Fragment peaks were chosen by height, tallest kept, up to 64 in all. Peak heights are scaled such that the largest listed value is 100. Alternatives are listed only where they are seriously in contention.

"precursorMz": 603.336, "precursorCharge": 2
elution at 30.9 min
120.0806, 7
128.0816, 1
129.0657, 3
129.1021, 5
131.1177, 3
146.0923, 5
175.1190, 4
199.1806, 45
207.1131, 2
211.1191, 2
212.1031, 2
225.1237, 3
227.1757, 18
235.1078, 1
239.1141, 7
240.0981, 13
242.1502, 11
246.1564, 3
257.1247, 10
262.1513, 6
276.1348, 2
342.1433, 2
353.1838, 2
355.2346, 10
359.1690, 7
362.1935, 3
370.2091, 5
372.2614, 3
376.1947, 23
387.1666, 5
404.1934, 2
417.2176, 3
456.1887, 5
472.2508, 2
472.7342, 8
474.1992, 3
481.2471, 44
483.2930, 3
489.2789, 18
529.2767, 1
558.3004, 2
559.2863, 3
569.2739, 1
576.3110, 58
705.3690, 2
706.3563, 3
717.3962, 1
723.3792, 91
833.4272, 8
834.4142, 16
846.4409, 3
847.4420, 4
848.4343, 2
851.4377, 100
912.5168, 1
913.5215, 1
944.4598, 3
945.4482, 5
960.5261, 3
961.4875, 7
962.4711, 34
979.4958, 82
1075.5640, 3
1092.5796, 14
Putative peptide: ILQQFSINSR, 0.99
PTMs: none
Share of listed intensity explained: 87%
Bonds covered: 9 of 9
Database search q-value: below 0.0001
Measured neutral mass: 1204.657 Da
What each peak is:
120.0806, 7 (imm F)
128.0816, 1 (?)
129.0657, 3 (?)
129.1021, 5 (?)
131.1177, 3 (?)
146.0923, 5 (?)
175.1190, 4 (y1+)
199.1806, 45 (a2+)
207.1131, 2 (internal-FS-CO)
211.1191, 2 (?)
212.1031, 2 (?)
225.1237, 3 (?)
227.1757, 18 (b2+)
235.1078, 1 (internal-FS)
239.1141, 7 (?)
240.0981, 13 (?)
242.1502, 11 (internal-LQ)
246.1564, 3 (?)
257.1247, 10 (internal-QQ)
262.1513, 6 (y2+)
276.1348, 2 (internal-QF)
342.1433, 2 (?)
353.1838, 2 (y6-H2O++)
355.2346, 10 (b3+)
359.1690, 7 (y3-NH3+)
362.1935, 3 (y6++)
370.2091, 5 (internal-LQQ)
372.2614, 3 (?)
376.1947, 23 (y3+)
387.1666, 5 (?)
404.1934, 2 (internal-QQF)
417.2176, 3 (y7-H2O++)
456.1887, 5 (?)
472.2508, 2 (y4-NH3+)
472.7342, 8 (?)
474.1992, 3 (?)
481.2471, 44 (y8-H2O++)
483.2930, 3 (b4+)
489.2789, 18 (y4+)
529.2767, 1 (?)
558.3004, 2 (y5-H2O+)
559.2863, 3 (y5-NH3+)
569.2739, 1 (?)
576.3110, 58 (y5+)
705.3690, 2 (y6-H2O+)
706.3563, 3 (y6-NH3+)
717.3962, 1 (b6+)
723.3792, 91 (y6+)
833.4272, 8 (y7-H2O+)
834.4142, 16 (y7-NH3+)
846.4409, 3 (?)
847.4420, 4 (?)
848.4343, 2 (?)
851.4377, 100 (y7+)
912.5168, 1 (?)
913.5215, 1 (?)
944.4598, 3 (?)
945.4482, 5 (?)
960.5261, 3 (?)
961.4875, 7 (y8-H2O+)
962.4711, 34 (y8-NH3+)
979.4958, 82 (y8+)
1075.5640, 3 (y9-NH3+)
1092.5796, 14 (y9+)

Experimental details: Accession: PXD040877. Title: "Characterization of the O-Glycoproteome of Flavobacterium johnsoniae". Organism: Flavobacterium johnsoniae UW101. Sample conditions: strain: UW101; extract: SDS-PAGE gel bands, trypsin digest. The digest was prepared with trypsin. Acquisition instrument: Orbitrap Fusion Lumos.